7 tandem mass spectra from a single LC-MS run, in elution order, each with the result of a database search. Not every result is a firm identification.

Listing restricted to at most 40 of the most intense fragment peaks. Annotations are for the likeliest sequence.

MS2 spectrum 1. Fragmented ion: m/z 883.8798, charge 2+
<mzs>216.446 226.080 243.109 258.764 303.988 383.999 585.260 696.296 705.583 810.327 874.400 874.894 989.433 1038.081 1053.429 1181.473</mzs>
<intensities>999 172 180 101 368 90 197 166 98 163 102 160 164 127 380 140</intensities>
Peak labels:
696.296,y6
810.327,y7 +N
1053.429,y9 +GW
1181.473,y10 +Q
243.109,b2 +NQ
585.260,b5 +DNL
989.433,y9-CH4SO
226.080,b2-NH3
Top hit: NQDNLQGWNTEM(ox)DGK with an M+1 precursor (prob. 0.90)
PTMs: oxidation on M12; Elemental formula: C71H108N22O29S

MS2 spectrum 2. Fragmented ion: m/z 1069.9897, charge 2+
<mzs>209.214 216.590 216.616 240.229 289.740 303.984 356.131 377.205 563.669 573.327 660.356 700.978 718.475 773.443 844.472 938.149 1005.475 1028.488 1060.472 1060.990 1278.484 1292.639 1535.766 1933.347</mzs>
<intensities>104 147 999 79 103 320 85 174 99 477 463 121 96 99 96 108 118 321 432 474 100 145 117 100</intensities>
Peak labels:
377.205,y3 +TEK
573.327,y5 +PV
660.356,y6 +S
773.443,y7 +I
844.472,y8 +A
1292.639,y12
1005.475,y19^2
356.131,b3-NH3
1060.472,prec-H2O^2
1060.990,prec-NH3^2
Top hit: QPM(ox)TEGDAGNNYAISPVTEK with an M+1 precursor (prob. 0.90)
PTMs: oxidation on M3; Elemental formula: C89H140N24O35S

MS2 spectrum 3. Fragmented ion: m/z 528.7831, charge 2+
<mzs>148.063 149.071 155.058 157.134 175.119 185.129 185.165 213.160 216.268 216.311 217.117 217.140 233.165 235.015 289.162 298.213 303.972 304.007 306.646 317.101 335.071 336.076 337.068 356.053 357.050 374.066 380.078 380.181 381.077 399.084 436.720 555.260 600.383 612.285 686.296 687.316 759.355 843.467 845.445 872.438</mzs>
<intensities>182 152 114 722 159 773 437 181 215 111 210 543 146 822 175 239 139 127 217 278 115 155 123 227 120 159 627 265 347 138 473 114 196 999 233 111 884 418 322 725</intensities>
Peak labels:
175.119,y1 +R
289.162,y2 +N
555.260,y4 +HE
612.285,y5 +G
306.646,y5^2
759.355,y6 +F
380.181,y6^2
872.438,y7 +L
436.720,y7^2
185.129,b2 +AI
298.213,b3 +L
157.134,a2
Top hit: AILFGHENR (prob. 0.99)
PTMs: none; Elemental formula: C47H73N15O13

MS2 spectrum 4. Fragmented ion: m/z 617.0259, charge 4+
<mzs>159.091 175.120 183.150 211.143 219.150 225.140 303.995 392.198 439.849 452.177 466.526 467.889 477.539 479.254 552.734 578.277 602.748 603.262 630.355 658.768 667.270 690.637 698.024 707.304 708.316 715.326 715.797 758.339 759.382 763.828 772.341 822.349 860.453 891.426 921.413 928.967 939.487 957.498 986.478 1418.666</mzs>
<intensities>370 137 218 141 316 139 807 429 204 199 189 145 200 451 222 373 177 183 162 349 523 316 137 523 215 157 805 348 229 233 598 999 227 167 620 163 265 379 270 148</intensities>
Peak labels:
392.198,y3 +NMK
578.277,y4 +W
822.349,y6 +DE
921.413,y7 +V
602.748,b10^2
667.270,b11^2 +E
715.797,b12^2 +P
477.539,b12^3
772.341,b13^2 +I
658.768,b11-NH3^2
763.828,b13-NH3^2
183.150,int(PI-CO)
211.143,int(PI)
159.091,imm W
Top hit: NPDFHGFHHDEPIVDEWNMK with an M+1 precursor (prob. 0.90)
PTMs: none; Elemental formula: C111H150N30O33S

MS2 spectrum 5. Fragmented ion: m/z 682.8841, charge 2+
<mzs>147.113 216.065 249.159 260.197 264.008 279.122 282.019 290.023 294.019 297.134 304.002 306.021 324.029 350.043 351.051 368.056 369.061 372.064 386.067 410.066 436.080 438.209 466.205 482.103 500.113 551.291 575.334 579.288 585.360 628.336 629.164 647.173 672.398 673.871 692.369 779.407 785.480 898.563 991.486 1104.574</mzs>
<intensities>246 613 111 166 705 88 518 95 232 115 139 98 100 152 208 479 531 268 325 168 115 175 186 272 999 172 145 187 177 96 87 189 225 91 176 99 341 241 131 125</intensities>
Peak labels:
147.113,y1 +K
260.197,y2 +L
585.360,y5 +PDI
672.398,y6 +S
785.480,y7 +L
898.563,y8 +L
575.334,y10^2 +NH
466.205,b4
579.288,b5 +L
692.369,b6 +L
779.407,b7 +S
991.486,b9 +PD
1104.574,b10 +I
438.209,a4
551.291,a5
673.871,prec-NH3^2
Top hit: VDNHLLSPDILK with an M+1 precursor (prob. 0.99)
PTMs: none; Elemental formula: C61H102N16O19

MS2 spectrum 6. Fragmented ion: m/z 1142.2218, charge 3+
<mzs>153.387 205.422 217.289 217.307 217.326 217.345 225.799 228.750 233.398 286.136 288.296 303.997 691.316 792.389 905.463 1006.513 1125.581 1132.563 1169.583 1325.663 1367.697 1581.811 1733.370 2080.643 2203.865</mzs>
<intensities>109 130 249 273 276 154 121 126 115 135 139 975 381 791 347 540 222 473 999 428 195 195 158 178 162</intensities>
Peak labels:
792.389,y7
905.463,y8 +I
1006.513,y9 +T
1169.583,y10 +Y
1325.663,y12 +GV
1125.581,b11
1367.697,b13 +LE
Top hit: AALNTGM(ox)SHLILENVGESDEGVYTITSNQNTK with an M+2 precursor (prob. 0.60); something else (prob. 0.40)

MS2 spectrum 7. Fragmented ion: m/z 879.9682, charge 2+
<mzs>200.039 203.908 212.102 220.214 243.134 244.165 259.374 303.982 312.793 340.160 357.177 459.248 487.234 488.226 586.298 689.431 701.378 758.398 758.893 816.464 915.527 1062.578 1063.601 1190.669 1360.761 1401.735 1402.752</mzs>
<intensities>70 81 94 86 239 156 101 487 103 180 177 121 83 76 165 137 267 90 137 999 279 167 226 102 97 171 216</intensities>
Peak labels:
244.165,y2 +PK
459.248,y4 +TN
816.464,y7 +PLF
915.527,y8 +V
1190.669,y10 +QF
1401.735,y12 +PN
701.378,y12^2
758.398,y13^2 +N
243.134,b2 +IE
357.177,b3 +N
212.102,int(NP)
340.160,int(PNQ)
586.298,int(PNQFV)
758.893,y13^2 isotope
Top hit: IENPNQFVPLFTNPK with an M+1 precursor (prob. 0.99)
PTMs: none; Elemental formula: C82H124N20O23

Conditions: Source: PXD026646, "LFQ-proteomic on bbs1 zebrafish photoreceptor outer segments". Derived from Danio rerio. Study of the role of Bbs1/BBSome in zebrafish photoreceptor outer segment protein composition. Outer segments were mechanically isolated and sucrose-gradient enriched from adult (5 month) zygotic bbs1 mutants and wild-type sibling controls (4 pooled samples each) and analysed by label-free quantitative proteomics. Experimental condition: material: photoreceptor outer segments (retina); genotype: bbs1 knockout; time: adult, 5 months; extract: sucrose gradient enriched outer segments. The peptides result from digestion with trypsin. How were the spectra acquired? On Q Exactive HF, using HCD.